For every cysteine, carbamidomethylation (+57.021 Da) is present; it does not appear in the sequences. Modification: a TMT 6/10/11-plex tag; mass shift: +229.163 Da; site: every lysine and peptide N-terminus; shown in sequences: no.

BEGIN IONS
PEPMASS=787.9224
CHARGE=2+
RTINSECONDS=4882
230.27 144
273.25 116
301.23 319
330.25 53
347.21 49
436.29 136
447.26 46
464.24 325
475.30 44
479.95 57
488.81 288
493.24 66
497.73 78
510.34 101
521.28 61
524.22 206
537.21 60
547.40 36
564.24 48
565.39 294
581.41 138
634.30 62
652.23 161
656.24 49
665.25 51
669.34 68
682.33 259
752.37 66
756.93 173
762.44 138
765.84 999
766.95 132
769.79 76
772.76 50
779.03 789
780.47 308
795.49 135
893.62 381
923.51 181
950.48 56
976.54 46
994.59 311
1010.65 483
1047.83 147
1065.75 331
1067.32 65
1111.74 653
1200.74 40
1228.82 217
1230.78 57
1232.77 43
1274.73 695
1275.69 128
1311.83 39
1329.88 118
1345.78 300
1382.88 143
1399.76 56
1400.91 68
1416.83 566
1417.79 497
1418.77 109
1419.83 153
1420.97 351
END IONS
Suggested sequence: AYTSQLTAYTAR
Conf.: 99%
Formula: C67[13C]4H112N17[15N]O22; Calculated mass: 1573.8303 Da; Precursor mass error: -0.0 ppm; Matched intensity: 61%; Bond coverage: 11 of 11; Protein match: Tenascin (PAPYR_951, A0ABQ8UT77); Protein positions: 177-188; Measured neutral mass: 1573.830 Da
Ions assigned:
273.25,a1
301.23,b1
330.25,y3-NH3
347.21,y3
436.29,a2
464.24,b2
493.24,y4-NH3
510.34,y4
537.21,a3
547.40,b3-H2O
564.24,y5-NH3
565.39,b3
581.41,y5
634.30,b4-H2O
652.23,b4
665.25,y6-NH3
682.33,y6
752.37,a5
762.44,b5-H2O
779.03,prec-H2O++
780.47,b5
795.49,y7
893.62,b6
923.51,y8
976.54,b7-H2O
994.59,b7
1010.65,y9
1065.75,b8
1111.74,y10
1200.74,a9
1228.82,b9
1274.73,y11
1275.69,y11 iso1
1311.83,b10-H2O
1329.88,b10
1382.88,b11-H2O
1400.91,b11

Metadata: The sample was prepared from Paratrimastix pyriformis. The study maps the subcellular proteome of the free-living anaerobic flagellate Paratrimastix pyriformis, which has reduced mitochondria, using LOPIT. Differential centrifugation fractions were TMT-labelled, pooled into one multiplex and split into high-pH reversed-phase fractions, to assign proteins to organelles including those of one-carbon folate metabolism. Experimental condition: material: cells; tmt channels: differential centrifugation subcellular fractions (LOPIT). Proteolytic enzyme: trypsin. Mass spectrometer: Orbitrap Fusion. Fragmentation method: CID. Expect fragment mass errors of up to 0.5 m/z.